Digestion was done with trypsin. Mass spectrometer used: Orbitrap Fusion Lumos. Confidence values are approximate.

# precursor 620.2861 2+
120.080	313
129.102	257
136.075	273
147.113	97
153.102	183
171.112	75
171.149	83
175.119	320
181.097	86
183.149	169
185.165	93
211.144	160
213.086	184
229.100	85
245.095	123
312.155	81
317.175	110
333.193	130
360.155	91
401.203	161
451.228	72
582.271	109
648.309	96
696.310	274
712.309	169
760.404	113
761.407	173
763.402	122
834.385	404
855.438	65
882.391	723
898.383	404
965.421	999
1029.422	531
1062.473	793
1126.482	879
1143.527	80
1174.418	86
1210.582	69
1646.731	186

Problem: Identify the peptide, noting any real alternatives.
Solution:
1) LPM[+15.9949]WNMFER (0.90)
2) LPMWNM[+15.9949]FER (0.05)

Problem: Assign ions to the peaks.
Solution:
mz,ion
120.08,Imm-F
175.12,y1
183.15,a2
211.14,b2
451.23,y3
582.27,y4
696.31,y5
882.39,y6
1029.42,y7
1126.48,y8

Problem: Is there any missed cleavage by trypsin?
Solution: It has none.

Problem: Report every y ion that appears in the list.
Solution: y1, y3, y4, y5, y6, y7 and y8.